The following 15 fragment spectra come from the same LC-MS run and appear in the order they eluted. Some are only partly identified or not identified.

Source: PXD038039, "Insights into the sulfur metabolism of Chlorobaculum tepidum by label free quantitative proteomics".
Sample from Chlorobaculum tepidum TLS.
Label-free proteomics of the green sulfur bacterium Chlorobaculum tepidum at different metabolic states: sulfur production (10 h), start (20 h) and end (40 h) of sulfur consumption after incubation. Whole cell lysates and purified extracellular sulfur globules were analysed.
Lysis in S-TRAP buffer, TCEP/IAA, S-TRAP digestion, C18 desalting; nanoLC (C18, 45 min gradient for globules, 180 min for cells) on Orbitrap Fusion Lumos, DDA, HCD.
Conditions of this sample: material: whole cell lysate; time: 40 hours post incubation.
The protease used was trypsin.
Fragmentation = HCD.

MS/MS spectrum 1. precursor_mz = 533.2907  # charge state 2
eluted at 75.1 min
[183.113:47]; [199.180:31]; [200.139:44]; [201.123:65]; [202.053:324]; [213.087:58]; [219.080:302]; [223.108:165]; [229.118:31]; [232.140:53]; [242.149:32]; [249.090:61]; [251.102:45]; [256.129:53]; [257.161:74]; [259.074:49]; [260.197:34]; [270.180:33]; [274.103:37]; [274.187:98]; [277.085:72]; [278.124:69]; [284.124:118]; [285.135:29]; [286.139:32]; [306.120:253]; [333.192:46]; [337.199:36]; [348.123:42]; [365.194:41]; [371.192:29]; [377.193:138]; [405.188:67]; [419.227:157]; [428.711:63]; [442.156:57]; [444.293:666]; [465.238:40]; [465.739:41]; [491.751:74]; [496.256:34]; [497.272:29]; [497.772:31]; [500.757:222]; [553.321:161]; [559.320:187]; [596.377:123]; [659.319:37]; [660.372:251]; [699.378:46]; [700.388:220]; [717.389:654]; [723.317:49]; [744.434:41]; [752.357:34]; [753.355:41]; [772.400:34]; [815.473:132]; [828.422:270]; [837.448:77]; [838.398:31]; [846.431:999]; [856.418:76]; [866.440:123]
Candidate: AKLQEYWK (moderate, 75%) / something unlisted (very weak, 25%)
Assignments:
| m/z | ion |
|---|---|
| 183.113 | b2-17 |
| 200.139 | b2 |
| 333.192 | y2 |
| 496.256 | y3 |
| 497.772 | y7^2 |
| 753.355 | y5 |
| 866.440 | y6 |

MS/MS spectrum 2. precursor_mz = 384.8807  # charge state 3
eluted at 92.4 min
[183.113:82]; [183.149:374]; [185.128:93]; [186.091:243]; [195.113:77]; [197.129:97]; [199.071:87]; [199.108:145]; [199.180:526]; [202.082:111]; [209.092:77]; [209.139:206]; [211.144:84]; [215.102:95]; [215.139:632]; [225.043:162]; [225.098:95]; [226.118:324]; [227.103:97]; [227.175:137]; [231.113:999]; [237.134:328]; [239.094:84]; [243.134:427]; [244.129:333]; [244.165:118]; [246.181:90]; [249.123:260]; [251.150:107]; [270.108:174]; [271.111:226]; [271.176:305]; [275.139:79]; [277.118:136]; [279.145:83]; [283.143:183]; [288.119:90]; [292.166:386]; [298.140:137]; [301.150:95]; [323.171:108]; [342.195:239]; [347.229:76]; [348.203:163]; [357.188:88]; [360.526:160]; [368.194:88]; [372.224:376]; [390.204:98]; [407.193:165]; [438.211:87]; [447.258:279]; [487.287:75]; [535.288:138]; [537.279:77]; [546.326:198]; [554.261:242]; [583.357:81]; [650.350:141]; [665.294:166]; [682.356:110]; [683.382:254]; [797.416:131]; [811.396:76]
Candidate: ILEFYKDKP (strong, 85%) / something unlisted (very weak, 15%)
Elemental formula: C56H85N11O15; Theoretical neutral mass: 1151.6227 Da
Assignments:
| m/z | ion |
|---|---|
| 199.180 | a2 |
| 227.175 | b2 |
| 244.165 | y2 |
| 390.204 | y6-18^2 |
| 487.287 | y4 |
| 650.350 | y5 |
| 797.416 | y6 |

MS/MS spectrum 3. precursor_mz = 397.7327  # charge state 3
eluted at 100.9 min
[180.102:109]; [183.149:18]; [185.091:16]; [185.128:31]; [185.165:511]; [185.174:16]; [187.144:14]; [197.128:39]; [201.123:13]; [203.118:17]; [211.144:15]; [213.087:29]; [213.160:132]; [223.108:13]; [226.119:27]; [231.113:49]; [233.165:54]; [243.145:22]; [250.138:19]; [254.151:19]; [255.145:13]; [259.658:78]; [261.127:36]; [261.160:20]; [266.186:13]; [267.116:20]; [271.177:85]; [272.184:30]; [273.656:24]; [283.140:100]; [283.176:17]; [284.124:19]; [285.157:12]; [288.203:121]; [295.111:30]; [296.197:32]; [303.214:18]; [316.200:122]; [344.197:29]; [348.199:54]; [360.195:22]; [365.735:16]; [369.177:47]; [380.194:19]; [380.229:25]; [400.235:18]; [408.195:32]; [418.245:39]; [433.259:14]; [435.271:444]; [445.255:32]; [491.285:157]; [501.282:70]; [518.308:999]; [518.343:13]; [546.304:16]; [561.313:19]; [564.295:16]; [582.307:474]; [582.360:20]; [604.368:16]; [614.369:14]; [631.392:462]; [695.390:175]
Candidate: no confident match

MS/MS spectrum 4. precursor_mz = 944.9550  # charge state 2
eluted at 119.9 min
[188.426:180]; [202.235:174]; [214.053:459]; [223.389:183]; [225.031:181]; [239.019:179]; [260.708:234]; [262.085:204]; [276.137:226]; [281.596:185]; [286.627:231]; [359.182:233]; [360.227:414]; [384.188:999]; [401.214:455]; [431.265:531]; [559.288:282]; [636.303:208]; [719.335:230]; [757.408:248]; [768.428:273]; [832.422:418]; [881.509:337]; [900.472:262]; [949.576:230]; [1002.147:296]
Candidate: none found

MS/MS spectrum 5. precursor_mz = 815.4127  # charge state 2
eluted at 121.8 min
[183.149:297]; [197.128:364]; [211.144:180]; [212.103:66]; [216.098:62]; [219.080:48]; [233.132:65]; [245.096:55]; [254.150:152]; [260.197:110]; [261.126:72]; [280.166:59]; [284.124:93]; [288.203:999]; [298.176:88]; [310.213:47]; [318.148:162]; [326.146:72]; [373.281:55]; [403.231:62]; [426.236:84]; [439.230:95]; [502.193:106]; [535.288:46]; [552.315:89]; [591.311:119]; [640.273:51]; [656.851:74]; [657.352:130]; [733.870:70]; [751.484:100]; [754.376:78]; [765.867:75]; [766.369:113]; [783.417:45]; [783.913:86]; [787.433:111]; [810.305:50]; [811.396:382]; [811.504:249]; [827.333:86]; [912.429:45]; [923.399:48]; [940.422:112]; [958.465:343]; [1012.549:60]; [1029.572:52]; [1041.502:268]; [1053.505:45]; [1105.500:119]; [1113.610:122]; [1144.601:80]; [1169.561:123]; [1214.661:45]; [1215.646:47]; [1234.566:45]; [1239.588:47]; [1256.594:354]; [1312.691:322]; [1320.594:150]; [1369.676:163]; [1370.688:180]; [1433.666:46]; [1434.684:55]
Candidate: unknown
Part of the spectrum fits: VPLSQM[+15.9949]FGYSTDLR (2+, m/z 815.40): b2 197.128, y2 288.203, b3 310.213, y3 403.231, y5 591.311, y6 754.376, y7 811.396, y8 958.465, y9 1105.500, y11 1320.594, y12 1433.666

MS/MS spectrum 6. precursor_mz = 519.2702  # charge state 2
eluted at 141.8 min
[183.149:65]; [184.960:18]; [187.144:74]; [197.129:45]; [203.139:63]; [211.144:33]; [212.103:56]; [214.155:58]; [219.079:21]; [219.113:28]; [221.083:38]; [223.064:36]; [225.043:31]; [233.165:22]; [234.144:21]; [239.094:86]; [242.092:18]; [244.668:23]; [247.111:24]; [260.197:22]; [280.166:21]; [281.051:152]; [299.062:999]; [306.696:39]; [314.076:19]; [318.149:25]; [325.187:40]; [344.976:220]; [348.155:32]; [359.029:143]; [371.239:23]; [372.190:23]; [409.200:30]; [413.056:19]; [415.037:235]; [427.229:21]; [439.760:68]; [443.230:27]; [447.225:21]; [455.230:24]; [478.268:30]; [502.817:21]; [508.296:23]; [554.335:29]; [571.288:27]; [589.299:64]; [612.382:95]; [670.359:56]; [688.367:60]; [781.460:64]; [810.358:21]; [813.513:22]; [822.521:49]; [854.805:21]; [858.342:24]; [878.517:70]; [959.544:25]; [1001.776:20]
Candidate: QIFAEVM[+15.9949]AL (moderate, 75%) / something unlisted (very weak, 25%)
Assignments:
| m/z | ion |
|---|---|
| 203.139 | y2 |
| 214.155 | a2 |
| 372.190 | b3-17 |
| 443.230 | b4-17 |
| 571.288 | b5-18 |
| 589.299 | b5 |
| 670.359 | b6-18 |
| 688.367 | b6 |

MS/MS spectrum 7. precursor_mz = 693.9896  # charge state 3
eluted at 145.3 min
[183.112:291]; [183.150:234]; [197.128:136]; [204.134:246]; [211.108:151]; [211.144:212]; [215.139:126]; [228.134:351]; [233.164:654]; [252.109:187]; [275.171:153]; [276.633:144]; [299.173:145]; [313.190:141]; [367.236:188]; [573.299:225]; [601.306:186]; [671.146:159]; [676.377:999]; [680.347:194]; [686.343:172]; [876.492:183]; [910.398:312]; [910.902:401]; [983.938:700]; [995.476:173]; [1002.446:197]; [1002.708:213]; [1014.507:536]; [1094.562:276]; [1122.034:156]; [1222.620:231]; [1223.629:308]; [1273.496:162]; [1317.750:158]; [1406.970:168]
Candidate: no peptide assigned

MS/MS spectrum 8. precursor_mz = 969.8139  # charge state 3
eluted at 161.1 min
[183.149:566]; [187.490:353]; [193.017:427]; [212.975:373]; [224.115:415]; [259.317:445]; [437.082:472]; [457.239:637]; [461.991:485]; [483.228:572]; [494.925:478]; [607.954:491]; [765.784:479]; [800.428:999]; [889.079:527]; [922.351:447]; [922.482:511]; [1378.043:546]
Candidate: no confident match

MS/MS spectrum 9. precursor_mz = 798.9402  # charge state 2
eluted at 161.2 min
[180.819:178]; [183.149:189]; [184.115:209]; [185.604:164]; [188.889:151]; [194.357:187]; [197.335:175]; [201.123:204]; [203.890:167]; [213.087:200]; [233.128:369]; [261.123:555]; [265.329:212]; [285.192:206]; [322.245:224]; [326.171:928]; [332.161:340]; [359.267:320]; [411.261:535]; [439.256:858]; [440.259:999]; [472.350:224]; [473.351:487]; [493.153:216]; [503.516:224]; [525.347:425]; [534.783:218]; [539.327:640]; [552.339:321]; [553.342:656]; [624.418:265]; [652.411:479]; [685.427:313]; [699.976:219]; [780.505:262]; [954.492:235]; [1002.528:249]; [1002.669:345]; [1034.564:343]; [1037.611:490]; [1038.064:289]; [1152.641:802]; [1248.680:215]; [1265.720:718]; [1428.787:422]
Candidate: no reliable match

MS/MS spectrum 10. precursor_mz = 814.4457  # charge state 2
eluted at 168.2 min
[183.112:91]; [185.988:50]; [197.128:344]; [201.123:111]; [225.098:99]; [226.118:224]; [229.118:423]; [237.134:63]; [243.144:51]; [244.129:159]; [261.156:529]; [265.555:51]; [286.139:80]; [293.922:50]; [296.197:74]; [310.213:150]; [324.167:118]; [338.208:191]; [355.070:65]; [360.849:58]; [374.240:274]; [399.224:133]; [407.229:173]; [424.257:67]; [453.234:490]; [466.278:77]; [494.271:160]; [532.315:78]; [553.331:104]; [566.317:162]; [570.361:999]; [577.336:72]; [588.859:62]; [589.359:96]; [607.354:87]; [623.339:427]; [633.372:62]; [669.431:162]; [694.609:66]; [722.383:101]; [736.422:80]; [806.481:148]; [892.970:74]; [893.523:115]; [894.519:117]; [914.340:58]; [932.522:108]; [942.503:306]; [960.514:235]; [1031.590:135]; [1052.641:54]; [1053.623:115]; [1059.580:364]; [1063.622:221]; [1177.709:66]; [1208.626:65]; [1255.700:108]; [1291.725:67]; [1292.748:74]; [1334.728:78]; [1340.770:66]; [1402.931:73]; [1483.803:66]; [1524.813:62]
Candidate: none found

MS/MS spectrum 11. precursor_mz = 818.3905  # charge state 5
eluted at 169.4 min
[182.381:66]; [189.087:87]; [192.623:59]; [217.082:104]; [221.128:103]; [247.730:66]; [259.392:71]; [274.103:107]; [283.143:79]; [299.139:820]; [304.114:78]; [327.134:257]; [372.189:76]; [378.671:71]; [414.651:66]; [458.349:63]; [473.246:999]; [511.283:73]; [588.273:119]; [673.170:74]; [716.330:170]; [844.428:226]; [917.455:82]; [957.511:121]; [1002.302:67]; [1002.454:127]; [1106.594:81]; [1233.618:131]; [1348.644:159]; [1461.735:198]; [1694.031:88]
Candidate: not identified
Part of the spectrum fits: YYFTSESVSEGHPDKVADQISDAVLDEFIKQDPNSR (5+, m/z 818.19): b2 327.134, y4 473.246, y5 588.273, y6 716.330, y7 844.428, y8 957.511, y10 1233.618, y11 1348.644, y12 1461.735

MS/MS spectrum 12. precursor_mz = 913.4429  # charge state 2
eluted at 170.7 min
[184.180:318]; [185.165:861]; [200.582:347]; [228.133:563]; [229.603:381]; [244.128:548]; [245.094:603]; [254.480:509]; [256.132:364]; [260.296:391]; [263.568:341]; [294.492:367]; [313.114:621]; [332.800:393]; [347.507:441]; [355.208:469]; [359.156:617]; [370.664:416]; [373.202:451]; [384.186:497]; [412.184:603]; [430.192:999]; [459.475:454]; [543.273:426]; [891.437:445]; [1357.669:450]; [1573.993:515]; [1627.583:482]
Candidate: no peptide assigned
Part of the spectrum fits: SGVDAILVGDSASNVFAGHSTTLPM[+15.9949]TVDEMIYHAK (4+, m/z 913.19): b3 244.128, y3 355.208, b4 359.156, b5 430.192, y7 891.437

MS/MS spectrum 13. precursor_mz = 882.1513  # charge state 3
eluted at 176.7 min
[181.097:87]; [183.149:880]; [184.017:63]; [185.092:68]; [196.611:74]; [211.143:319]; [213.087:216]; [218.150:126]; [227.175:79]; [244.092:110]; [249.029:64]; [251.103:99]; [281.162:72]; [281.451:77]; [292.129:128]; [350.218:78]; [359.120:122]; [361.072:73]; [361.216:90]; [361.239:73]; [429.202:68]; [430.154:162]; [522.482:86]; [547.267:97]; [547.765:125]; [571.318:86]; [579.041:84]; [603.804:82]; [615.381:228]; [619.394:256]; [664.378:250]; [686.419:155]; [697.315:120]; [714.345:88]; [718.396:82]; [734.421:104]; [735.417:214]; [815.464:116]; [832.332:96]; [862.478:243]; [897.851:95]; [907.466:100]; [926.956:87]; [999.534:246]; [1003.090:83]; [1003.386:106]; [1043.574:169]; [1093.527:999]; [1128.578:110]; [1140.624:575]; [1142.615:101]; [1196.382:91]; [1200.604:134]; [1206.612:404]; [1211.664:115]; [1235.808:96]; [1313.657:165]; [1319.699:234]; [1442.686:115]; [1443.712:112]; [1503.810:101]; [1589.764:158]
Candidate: no reliable match
Part of the spectrum fits: HIVSQVAGDADILLAPDIEAGNILAK (3+, m/z 881.82): y2 218.150, b3 350.218, y6 615.381, b6 664.378, y7 686.419, b7 735.417, y8 815.464, b9 907.466, y10 1043.574, b11 1093.527, y11 1140.624, b12 1206.612, y12 1211.664, b13 1319.699, b15 1503.810

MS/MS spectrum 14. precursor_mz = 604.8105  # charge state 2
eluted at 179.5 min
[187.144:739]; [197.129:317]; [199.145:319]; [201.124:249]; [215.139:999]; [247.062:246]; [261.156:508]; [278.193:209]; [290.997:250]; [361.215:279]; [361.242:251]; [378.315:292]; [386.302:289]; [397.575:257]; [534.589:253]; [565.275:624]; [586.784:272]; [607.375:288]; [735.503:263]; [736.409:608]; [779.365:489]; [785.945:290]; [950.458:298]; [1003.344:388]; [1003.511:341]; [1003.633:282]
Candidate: unknown

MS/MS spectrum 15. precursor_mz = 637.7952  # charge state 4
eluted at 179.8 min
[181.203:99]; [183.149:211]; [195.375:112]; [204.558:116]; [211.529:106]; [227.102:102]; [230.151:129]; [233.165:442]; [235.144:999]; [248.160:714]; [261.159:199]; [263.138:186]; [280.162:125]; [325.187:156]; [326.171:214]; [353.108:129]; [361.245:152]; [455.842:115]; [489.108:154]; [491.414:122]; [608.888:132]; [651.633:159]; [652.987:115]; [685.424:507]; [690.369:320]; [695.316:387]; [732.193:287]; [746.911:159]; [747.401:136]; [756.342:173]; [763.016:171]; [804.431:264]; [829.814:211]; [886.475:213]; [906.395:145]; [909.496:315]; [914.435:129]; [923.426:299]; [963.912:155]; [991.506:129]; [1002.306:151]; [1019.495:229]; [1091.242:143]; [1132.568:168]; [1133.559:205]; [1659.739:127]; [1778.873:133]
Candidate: no confident match